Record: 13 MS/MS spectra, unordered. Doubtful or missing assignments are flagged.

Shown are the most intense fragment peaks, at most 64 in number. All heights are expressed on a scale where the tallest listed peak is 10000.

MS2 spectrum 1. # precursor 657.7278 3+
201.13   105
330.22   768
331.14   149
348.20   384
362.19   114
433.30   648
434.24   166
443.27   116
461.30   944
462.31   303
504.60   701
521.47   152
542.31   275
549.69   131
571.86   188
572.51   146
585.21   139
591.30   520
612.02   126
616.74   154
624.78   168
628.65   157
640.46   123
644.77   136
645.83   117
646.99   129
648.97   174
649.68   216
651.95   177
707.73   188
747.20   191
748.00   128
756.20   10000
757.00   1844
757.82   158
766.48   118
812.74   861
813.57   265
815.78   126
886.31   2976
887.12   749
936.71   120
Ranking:
* VTFLPTGITFK[TMTpro]SVTR: high, 99%
Formula: C86[13C]7H152N20[15N]2O24
Monoisotopic mass: 1970.1525 Da
Backbone bonds with an ion: 3 of 14
Source protein: Junctional adhesion molecule A (F11R, Q9Y624)
Protein's organism: Homo sapiens
Order not fixed by the main ion series: V1-T2, P5-R15
Peak annotations: 756.20 [y11(2+)], 886.31 [y13(2+)], 461.30 [b4], 812.74 [y12(2+)], 504.60 [y11(3+)], 433.30 [a4], 591.30 [y13(3+)], 348.20 [b3], 542.31 [y12(3+)]

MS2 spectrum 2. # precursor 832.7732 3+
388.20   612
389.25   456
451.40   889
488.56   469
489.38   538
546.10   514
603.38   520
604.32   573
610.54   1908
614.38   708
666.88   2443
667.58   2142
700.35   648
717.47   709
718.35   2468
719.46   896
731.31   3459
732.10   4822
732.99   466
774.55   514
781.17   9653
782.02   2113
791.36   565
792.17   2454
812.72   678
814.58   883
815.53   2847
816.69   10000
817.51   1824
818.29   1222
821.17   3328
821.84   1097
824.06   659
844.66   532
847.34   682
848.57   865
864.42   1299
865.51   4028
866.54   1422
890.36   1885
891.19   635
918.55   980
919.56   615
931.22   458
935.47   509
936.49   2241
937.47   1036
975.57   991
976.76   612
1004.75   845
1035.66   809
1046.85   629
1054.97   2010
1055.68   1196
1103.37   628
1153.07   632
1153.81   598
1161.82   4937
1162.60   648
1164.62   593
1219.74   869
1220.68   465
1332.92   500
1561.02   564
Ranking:
* [TMTpro]-LLLEAMDELEVAFNN[Deamidated]TNVR: low, 60%
* [TMTpro]-LLLEAMDELEVAFN[Deamidated]NTNVR: very low, 35%
Localization is not certain.
Source protein: Acetyl-CoA carboxylase 1 (ACACA, Q13085)
Protein's organism: Homo sapiens
Peak annotations, assuming the first: 816.69 [b12(2+)], 781.17 [b11(2+)], 1161.82 [b18(2+)], 865.51 [y7], 731.31 [b10(2+)], 718.35 [y6], 666.88 [b9(2+)], 936.49 [y8], 1054.97 [b16(2+)], 610.54 [b8(2+)], 890.36 [b13(2+)], 866.54 [y7 iso1], 937.47 [y8 iso1], 975.57 [b6], 719.46 [y6 iso1], 1219.74 [b8], 1004.75 [b15(2+)], 1035.66 [y9], 847.34 [y7-H2O], 700.35 [y6-H2O], 976.76 [b6 iso1], 388.20 [y3], 1164.62 [y10], 604.32 [y5], 1561.02 [b11], 489.38 [y4], 844.66 [b5], 1332.92 [b9], 1220.68 [b8 iso1]

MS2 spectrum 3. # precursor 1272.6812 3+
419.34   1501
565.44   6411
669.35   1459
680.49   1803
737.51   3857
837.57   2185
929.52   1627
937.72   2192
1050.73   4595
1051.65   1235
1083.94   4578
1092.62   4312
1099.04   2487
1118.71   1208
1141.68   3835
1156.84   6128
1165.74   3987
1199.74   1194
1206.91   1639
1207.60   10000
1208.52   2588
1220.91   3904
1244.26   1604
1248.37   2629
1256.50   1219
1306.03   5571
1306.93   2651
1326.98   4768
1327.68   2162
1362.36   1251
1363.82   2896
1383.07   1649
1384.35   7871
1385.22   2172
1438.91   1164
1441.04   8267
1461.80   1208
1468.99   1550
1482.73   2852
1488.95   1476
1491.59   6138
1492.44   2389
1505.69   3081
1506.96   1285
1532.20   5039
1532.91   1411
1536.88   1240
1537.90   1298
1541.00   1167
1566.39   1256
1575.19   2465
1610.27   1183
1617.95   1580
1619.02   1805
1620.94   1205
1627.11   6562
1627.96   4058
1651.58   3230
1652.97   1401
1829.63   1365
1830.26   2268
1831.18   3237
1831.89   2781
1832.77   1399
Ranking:
* [TMTpro]-NYSPYYNTIDDLK[TMTpro]DQIVDLTVGN[Deamidated]NK[TMTpro]: fairly high, 95%
Formula: C152[13C]21H270N34[15N]6O55
Monoisotopic mass: 3815.0087 Da
Backbone bonds with an ion: 14 of 24
Source protein: Keratin, type I cytoskeletal 9 (KRT9, P35527)
Protein's organism: Homo sapiens
Order not fixed by the main ion series: Y2-S3, P4-Y5, I9-D11, L12-K13, D14-V17, T20-V21, N24-K25
Peak annotations: 565.44 [y2], 1306.03 [y18(2+)], 1050.73 [y7], 1083.94 [y14(2+)], 1092.62 [b6], 1165.74 [y8], 737.51 [y4], 1099.04 [b13(2+)], 937.72 [y6], 837.57 [y17(3+)], 680.49 [y3], 929.52 [b5], 419.34 [b1], 1488.95 [y11-NH3], 669.35 [b3], 1051.65 [y7 iso1], 1620.94 [y12]

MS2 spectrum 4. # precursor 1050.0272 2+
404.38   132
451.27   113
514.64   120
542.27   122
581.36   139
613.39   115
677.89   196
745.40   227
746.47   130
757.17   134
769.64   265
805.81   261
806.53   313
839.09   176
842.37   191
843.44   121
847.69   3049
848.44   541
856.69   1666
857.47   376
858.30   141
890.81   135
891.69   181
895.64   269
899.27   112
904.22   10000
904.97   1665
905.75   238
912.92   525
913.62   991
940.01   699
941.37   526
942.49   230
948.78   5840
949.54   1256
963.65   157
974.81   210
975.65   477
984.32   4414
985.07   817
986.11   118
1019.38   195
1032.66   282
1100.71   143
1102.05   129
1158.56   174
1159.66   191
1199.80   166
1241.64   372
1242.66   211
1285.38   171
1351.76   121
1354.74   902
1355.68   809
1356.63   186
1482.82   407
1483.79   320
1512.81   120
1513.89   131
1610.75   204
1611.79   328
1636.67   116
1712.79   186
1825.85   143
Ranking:
* [TMTpro]-VC[Carbamidomethyl]N[Deamidated]YVNWIQQTIAAN: fairly high, 90%
Formula: C87[13C]7H144N22[15N]2O28S
Monoisotopic mass: 2098.0478 Da
Backbone bonds with an ion: 5 of 14
Source protein: Trypsin (P00761)
Protein's organism: Sus scrofa
Order not fixed by the main ion series: V1-V5, N6-W7, T11-N15
Peak annotations: 913.62 [a5], 1354.74 [b8], 1355.68 [b8 iso1], 941.37 [b5], 1482.82 [b9], 1241.64 [b7], 1483.79 [b9 iso1], 942.49 [b5 iso1], 745.40 [y7], 1242.66 [b7 iso1], 1610.75 [b10], 746.47 [y7 iso1]

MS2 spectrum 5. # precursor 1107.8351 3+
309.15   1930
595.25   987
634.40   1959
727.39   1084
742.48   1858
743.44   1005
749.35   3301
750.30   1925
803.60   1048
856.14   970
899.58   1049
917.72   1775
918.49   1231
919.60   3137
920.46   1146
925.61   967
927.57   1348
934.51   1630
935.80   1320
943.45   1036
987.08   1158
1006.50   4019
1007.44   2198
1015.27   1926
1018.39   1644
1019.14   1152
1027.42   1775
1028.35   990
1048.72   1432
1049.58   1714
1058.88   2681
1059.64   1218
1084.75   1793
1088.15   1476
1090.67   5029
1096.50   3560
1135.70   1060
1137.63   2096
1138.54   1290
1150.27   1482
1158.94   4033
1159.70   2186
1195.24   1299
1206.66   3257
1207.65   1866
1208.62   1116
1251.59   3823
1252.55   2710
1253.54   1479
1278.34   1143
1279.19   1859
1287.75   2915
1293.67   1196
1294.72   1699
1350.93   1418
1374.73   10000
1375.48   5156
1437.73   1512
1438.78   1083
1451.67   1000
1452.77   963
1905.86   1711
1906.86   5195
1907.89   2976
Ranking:
* [TMTpro]-LEQQMNSASGSSSNGSSINMSGIDN[Deamidated]GEGTR as its M+1 isotope: fairly high, 85%
Formula: C123[13C]7H215N39[15N]2O56S2
Monoisotopic mass: 3319.4853 Da
Backbone bonds with an ion: 14 of 29
Source protein: Golgin subfamily A member 5 (GOLGA5, Q8TBA6)
Protein's organism: Homo sapiens
Order not fixed by the main ion series: L1-Q4, G10-S11, S12-S16, S17-I18, G22-I23, N25-R30
Peak annotations: 1006.50 [y10], 1251.59 [y12], 749.35 [y7], 1206.66 [b8], 919.60 [y9], 1252.55 [y12 iso1], 1007.44 [y10 iso1], 1137.63 [y11], 634.40 [y6], 750.30 [y7 iso1], 1207.65 [b8 iso1], 1084.75 [y23-H2O(2+)], 934.51 [b5], 1437.73 [b11], 1048.72 [b6], 935.80 [b16(2+)], 1138.54 [y11 iso1], 1293.67 [b9], 920.46 [y9 iso1], 1438.78 [b11 iso1], 1135.70 [b7], 803.60 [b4], 1451.67 [y14], 1452.77 [y14 iso1]

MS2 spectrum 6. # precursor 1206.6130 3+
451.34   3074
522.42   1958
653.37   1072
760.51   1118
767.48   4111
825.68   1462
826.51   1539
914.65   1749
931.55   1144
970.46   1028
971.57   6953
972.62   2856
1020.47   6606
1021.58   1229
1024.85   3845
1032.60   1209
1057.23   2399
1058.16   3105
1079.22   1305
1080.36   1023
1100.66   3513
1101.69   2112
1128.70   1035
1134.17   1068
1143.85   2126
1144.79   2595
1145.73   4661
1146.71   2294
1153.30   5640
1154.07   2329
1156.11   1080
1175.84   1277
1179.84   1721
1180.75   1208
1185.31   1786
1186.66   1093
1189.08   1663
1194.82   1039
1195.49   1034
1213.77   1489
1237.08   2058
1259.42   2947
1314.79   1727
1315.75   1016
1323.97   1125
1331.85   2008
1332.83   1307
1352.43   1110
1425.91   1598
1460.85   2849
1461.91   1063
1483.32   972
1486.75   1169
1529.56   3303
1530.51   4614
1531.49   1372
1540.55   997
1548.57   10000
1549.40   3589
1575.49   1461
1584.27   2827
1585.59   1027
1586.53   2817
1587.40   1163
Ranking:
* [TMTpro]-LDLNGNTLGEEGC[Carbamidomethyl]EQ[Deamidated]LQEVLEGFNMAK[TMTpro]: very low, 30%
* [TMTpro]-LDLNGNTLGEEGC[Carbamidomethyl]EQLQ[Deamidated]EVLEGFNMAK[TMTpro]: very low, 20%
* [TMTpro]-LDLN[Deamidated]GNTLGEEGC[Carbamidomethyl]EQLQEVLEGFNMAK[TMTpro]: very low, 10%
* [TMTpro]-LDLNGN[Deamidated]TLGEEGC[Carbamidomethyl]EQLQEVLEGFNMAK[TMTpro]: very low, 5%
Localization is not certain.
Peak annotations, assuming the first: 1548.57 [b25(2+)], 971.57 [y6], 1153.30 [b18(2+)], 1145.73 [b8], 767.48 [y4], 1024.85 [b16(2+)], 1100.66 [y7], 451.34 [y1], 972.62 [y6 iso1], 1460.85 [b11], 1584.27 [b26(2+)], 1146.71 [b8 iso1], 1101.69 [y7 iso1], 1237.08 [y19(2+)], 1331.85 [b10], 522.42 [y2], 914.65 [y5], 1213.77 [y8], 1575.49 [b26-H2O(2+)], 1332.83 [b10 iso1], 1032.60 [b7], 1486.75 [y24(2+)], 931.55 [b6], 760.51 [b4], 653.37 [y3], 1461.91 [b11 iso1], 1128.70 [b8-NH3], 1483.32 [b24(2+)]

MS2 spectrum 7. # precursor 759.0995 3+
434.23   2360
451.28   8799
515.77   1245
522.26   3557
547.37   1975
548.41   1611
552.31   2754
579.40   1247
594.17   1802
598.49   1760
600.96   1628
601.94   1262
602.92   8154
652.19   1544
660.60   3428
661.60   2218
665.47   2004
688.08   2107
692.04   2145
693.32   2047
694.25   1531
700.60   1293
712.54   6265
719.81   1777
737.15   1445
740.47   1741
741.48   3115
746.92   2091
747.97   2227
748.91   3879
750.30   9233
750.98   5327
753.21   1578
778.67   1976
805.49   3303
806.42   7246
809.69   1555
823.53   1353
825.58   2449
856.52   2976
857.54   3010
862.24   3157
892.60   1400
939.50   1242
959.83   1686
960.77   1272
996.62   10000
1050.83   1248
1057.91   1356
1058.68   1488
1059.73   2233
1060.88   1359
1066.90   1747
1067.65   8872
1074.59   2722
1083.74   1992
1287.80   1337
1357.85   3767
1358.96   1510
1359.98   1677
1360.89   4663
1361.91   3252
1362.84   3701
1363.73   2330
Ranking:
* [TMTpro]-ELQGQVDGNHNLLTK[TMTpro] as its M+1 isotope: high, 99%
Formula: C86[13C]14H166N24[15N]4O31
Monoisotopic mass: 2273.2625 Da
Backbone bonds with an ion: 8 of 14
Source protein: Protein BCAP (ODF2L, Q9ULJ1)
Protein's organism: Homo sapiens
Order not fixed by the main ion series: Q3-D7, G8-H10
Peak annotations: 451.28 [y1], 748.91 [b11(2+)], 805.49 [b12(2+)], 862.24 [b13(2+)], 552.31 [y2], 1074.59 [b7], 434.23 [b1], 692.04 [b10(2+)], 665.47 [y3], 778.67 [y4], 547.37 [b2], 600.96 [y8(2+)], 892.60 [y5]

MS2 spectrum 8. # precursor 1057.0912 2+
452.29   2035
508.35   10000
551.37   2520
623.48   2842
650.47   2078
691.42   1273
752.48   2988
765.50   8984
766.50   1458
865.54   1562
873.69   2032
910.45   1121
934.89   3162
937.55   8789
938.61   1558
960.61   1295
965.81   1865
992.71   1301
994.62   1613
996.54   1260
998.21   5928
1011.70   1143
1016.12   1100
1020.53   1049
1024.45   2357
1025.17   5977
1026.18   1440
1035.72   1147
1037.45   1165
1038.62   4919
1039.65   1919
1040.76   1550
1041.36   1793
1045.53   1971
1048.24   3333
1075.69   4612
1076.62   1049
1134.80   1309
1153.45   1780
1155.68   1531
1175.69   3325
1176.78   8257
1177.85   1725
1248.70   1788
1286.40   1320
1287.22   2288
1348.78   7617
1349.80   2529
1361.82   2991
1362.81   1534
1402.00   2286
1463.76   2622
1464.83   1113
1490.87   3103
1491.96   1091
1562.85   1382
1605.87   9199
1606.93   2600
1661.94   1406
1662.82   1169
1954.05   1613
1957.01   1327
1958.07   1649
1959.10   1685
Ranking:
* [TMTpro]-FVVDGDTPLIEN[Deamidated]GK[TMTpro]: high, 99%
Formula: C83[13C]14H155N17[15N]4O30
Monoisotopic mass: 2112.1600 Da
Backbone bonds with an ion: 10 of 13
Source protein: Unconventional myosin-Id (MYO1D, O94832)
Protein's organism: Homo sapiens
Order not fixed by the main ion series: G5-D6, P8-L9, G13-K14
Peak annotations: 508.35 [y2], 1605.87 [b12], 765.50 [b4], 937.55 [b6], 1176.78 [y8], 1348.78 [y10], 1038.62 [b7], 1075.69 [y7], 1048.24 [prec-H2O(2+)], 1490.87 [b11], 1361.82 [b10], 752.48 [y4], 623.48 [y3], 1463.76 [y11], 1606.93 [b12 iso1], 1349.80 [y10 iso1], 551.37 [b2], 650.47 [b3], 452.29 [b1], 1039.65 [b7 iso1], 1248.70 [b9], 1177.85 [y8 iso1], 865.54 [y5], 938.61 [b6 iso1], 1362.81 [b10 iso1], 766.50 [b4 iso1], 1661.94 [y13], 1562.85 [y12], 960.61 [y6-H2O], 1464.83 [y11 iso1], 1491.96 [b11 iso1], 1020.53 [b7-H2O], 1076.62 [y7 iso1]

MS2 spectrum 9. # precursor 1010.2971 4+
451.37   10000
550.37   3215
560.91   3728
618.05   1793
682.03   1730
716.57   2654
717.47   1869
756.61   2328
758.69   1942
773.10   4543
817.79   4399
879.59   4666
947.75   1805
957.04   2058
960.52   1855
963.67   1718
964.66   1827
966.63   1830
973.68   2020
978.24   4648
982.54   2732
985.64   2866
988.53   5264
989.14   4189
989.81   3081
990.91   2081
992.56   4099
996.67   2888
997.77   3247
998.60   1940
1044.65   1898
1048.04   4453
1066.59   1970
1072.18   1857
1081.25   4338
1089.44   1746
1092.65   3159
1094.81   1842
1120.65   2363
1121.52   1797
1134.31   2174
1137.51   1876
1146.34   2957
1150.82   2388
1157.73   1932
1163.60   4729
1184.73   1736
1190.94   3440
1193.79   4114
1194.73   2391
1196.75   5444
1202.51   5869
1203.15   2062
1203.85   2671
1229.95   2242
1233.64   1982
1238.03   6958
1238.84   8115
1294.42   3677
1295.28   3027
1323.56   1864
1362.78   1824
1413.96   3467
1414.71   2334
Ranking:
* [TMTpro]-NPIESQFLESLADNLN[Deamidated]AEIALGTVTNVEEAVK[TMTpro]: low, 45%
* [TMTpro]-NPIESQFLESLADN[Deamidated]LNAEIALGTVTNVEEAVK[TMTpro]: low, 40%
Source protein: Activating signal cointegrator 1 complex subunit 3 (ASCC3, Q8N3C0)
Protein's organism: Homo sapiens
Peak annotations, assuming the first: 451.37 [y1], 1238.84 [y21(2+)], 1238.03 [b20(2+)], 1202.51 [b19(2+)], 879.59 [y5], 1193.79 [y8], 550.37 [y2], 1092.65 [y7], 1146.34 [b18(2+)], 1194.73 [y8 iso1], 1120.65 [b7], 973.68 [b6], 1233.64 [b8], 1323.56 [b22(2+)], 1362.78 [b9], 1121.52 [b7 iso1], 682.03 [b9(2+)]

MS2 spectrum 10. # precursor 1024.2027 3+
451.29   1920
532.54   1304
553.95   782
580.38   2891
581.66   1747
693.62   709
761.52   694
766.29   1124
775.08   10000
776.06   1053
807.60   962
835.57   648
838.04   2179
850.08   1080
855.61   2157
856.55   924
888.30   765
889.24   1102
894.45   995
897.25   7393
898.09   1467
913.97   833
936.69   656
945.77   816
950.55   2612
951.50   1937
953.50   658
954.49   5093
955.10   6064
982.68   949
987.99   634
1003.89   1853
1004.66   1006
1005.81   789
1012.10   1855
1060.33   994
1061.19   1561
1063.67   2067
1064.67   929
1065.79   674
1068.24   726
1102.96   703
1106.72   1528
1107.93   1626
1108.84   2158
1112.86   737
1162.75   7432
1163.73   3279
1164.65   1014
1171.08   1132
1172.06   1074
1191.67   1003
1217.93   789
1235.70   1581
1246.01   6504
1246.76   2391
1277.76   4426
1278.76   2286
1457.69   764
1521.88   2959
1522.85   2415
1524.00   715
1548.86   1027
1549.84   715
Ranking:
* [TMTpro]-VWC[Carbamidomethyl]SIIVDPFPSEESPDNIEK[TMTpro] as its M+1 isotope: high, 99%
Formula: C126[13C]14H215N27[15N]4O43S
Monoisotopic mass: 3068.5662 Da
Backbone bonds with an ion: 11 of 20
Source protein: Next to BRCA1 gene 1 protein (NBR1, Q14596)
Protein's organism: Homo sapiens
Order not fixed by the main ion series: V1-I5, P9-F10, P11-E13, S15-D17
Peak annotations: 775.08 [y11(2+)], 1162.75 [b7], 897.25 [y13(2+)], 1246.01 [b19(2+)], 954.49 [y14(2+)], 1277.76 [b8], 1163.73 [b7 iso1], 1521.88 [b10], 580.38 [y2], 950.55 [b5], 1522.85 [b10 iso1], 1278.76 [b8 iso1], 1063.67 [b6], 951.50 [b5 iso1], 451.29 [y1], 1003.89 [y15(2+)], 1235.70 [y8], 1106.72 [y7], 532.54 [b6(2+)], 1548.86 [y11], 807.60 [y4], 982.68 [b14(2+)], 1064.67 [b6 iso1], 553.95 [y7(2+)], 1549.84 [y11 iso1], 693.62 [y3], 761.52 [b10(2+)]

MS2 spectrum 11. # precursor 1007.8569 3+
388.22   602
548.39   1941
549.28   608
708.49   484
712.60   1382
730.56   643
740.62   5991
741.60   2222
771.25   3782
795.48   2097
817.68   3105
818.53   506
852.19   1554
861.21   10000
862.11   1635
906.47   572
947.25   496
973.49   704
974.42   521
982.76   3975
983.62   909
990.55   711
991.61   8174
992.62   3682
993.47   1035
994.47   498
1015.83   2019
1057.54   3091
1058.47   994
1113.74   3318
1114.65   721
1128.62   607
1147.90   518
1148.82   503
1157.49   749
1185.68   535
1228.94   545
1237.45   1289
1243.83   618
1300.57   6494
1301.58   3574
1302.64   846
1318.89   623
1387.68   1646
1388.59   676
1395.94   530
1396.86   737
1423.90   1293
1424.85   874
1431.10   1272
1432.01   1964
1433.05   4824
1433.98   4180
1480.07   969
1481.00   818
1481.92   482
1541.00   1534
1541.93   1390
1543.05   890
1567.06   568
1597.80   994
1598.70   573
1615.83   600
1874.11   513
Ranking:
* [TMTpro]-TEC[Carbamidomethyl]C[Carbamidomethyl]SDAGDSPLK[TMTpro]PVSC[Carbamidomethyl]PK[TMTpro] as its M+1 isotope: high, 99%
Formula: C108[13C]21H213N27[15N]6O42S3
Monoisotopic mass: 3019.5235 Da
Backbone bonds with an ion: 11 of 18
Source protein: Coiled-coil domain-containing protein 138 (CCDC138, Q96M89)
Protein's organism: Homo sapiens
Order not fixed by the main ion series: T1-E2, C3-D6, P11-L12, P14-V15, P18-K19
Peak annotations: 861.21 [y10(2+)], 991.61 [y6], 1300.57 [b9], 982.76 [y13(2+)], 992.62 [y6 iso1], 1301.58 [b9 iso1], 1113.74 [b15(2+)], 817.68 [y9(2+)], 1057.54 [b6], 795.48 [y4], 1015.83 [b13(2+)], 548.39 [y2], 1387.68 [b10], 852.19 [y10-H2O(2+)], 712.60 [y7(2+)], 1423.90 [y7], 1237.45 [b17(2+)], 1058.47 [b6 iso1], 1597.80 [b12], 1424.85 [y7 iso1], 1388.59 [b10 iso1], 1243.83 [y17(2+)], 549.28 [y2 iso1], 1128.62 [b7], 1598.70 [b12 iso1], 1185.68 [b8], 947.25 [y12(2+)], 708.49 [y3]

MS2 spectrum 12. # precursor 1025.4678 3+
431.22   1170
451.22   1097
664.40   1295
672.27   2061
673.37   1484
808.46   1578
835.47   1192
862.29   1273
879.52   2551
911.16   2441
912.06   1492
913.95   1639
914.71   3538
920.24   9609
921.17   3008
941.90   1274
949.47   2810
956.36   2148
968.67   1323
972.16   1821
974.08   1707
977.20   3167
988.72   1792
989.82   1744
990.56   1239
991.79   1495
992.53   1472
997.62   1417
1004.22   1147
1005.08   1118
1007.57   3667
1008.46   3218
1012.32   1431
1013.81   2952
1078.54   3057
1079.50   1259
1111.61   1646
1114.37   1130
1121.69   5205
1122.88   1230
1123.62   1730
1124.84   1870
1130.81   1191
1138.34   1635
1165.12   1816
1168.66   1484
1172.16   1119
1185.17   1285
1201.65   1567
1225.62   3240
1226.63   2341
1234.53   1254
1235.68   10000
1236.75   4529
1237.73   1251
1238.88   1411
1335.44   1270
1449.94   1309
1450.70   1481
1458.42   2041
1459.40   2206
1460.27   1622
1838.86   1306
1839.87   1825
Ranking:
* [TMTpro]-AC[Carbamidomethyl]GAGSAELNPNSEWFENYSLC[Carbamidomethyl]HR as its M+1 isotope: low, 60%
* [TMTpro]-AC[Carbamidomethyl]GAGSAELN[Deamidated]PNSEWFENYSLC[Carbamidomethyl]HR: very low, 15%
* [TMTpro]-AC[Carbamidomethyl]GAGSAELNPN[Deamidated]SEWFENYSLC[Carbamidomethyl]HR: very low, 10%
Source protein: Histone-lysine N-methyltransferase 2D (KMT2D, O14686)
Protein's organism: Homo sapiens
Peak annotations, assuming the first: 1235.68 [b10], 920.24 [y14(2+)], 1121.69 [b9], 1236.75 [b10 iso1], 1225.62 [y9], 977.20 [y15(2+)], 1078.54 [y8], 949.47 [y7], 879.52 [b7], 1226.63 [y9 iso1], 672.27 [y5], 1839.87 [y14 iso1], 808.46 [b6], 1201.65 [b19(2+)], 1838.86 [y14], 664.40 [b4], 1079.50 [y8 iso1], 990.56 [b8-H2O], 1122.88 [b9 iso1], 835.47 [y6]

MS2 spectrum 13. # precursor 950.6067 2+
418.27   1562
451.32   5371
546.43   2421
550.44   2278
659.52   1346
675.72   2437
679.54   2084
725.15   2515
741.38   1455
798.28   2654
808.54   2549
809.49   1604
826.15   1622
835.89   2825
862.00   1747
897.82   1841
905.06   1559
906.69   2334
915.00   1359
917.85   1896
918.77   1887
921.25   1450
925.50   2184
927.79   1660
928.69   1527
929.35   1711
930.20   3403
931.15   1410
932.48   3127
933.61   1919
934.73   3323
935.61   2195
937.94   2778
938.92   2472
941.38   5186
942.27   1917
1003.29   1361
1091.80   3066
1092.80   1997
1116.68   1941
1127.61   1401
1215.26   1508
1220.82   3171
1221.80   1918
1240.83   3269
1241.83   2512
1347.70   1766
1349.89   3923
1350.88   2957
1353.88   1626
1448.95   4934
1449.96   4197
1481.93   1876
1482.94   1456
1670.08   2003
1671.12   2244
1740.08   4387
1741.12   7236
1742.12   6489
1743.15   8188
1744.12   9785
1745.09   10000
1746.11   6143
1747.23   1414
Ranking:
* [TMTpro]-LQLK[TMTpro]EEVK[TMTpro] as its M+1 isotope: high, 99%
Formula: C68[13C]21H154N14[15N]6O23
Monoisotopic mass: 1898.2022 Da
Backbone bonds with an ion: 7 of 7
Source protein: Zinc finger protein 318 (ZNF318, Q5VUA4)
Protein's organism: Homo sapiens
Order not fixed by the main ion series: none
Peak annotations: 451.32 [y1], 941.38 [prec-H2O(2+)], 1448.95 [b7], 1449.96 [b7 iso1], 1349.89 [b6], 1240.83 [y5], 1220.82 [b5], 1091.80 [b4], 1350.88 [b6 iso1], 808.54 [y4], 725.15 [b7(2+)], 1241.83 [y5 iso1], 546.43 [b2], 550.44 [y2], 679.54 [y3], 1092.80 [b4 iso1], 1221.80 [b5 iso1], 1481.93 [y7], 1353.88 [y6], 809.49 [y4 iso1], 418.27 [b1], 1482.94 [y7 iso1], 659.52 [b3]

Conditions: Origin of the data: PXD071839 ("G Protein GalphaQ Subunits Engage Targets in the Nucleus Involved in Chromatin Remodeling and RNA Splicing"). The sample was taken from Homo sapiens. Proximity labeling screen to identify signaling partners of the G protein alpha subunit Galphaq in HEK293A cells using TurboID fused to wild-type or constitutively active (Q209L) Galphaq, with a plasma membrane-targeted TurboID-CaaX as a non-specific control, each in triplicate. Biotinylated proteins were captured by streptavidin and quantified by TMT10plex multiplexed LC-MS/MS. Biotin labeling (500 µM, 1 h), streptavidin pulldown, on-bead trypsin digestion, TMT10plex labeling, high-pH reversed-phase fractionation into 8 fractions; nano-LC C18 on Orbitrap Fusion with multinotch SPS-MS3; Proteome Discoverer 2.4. Protease for the digest: trypsin. Run on Orbitrap Fusion, fragmented with CID. Low-resolution MS/MS; allow 0.5 m/z on fragment masses.